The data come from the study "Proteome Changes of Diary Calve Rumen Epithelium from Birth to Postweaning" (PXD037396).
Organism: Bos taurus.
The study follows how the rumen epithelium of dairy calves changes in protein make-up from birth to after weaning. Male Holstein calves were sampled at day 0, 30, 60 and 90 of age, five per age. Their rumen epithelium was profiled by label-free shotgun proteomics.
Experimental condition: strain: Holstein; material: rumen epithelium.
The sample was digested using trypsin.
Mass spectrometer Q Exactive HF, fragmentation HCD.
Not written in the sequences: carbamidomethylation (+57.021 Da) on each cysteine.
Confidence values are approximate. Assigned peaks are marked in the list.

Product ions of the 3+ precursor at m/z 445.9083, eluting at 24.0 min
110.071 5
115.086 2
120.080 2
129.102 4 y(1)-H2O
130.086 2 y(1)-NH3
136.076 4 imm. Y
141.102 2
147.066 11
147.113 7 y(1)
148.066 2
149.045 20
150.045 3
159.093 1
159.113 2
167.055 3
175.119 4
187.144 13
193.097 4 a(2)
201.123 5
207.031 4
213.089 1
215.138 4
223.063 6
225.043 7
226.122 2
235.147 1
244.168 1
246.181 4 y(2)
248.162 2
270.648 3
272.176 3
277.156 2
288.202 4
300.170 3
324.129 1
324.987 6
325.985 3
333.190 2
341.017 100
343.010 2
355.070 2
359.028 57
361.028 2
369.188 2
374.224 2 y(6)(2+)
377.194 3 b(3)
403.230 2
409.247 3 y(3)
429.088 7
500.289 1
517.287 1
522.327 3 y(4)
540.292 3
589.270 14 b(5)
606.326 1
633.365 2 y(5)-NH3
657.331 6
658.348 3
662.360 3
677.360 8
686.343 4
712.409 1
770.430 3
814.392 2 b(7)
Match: GYRPDPQIYVK, good, 90%
Mods: none
Formula: C62H94N16O17
Theoretical neutral mass: 1334.6983 Da
Precursor mass error: +3.6 ppm
Explained intensity: 14%
Bond coverage: 6 of 10
Neutral mass: 1334.703 Da
Residues the ladder does not order: G1-R3, P4-D5, P6-Q7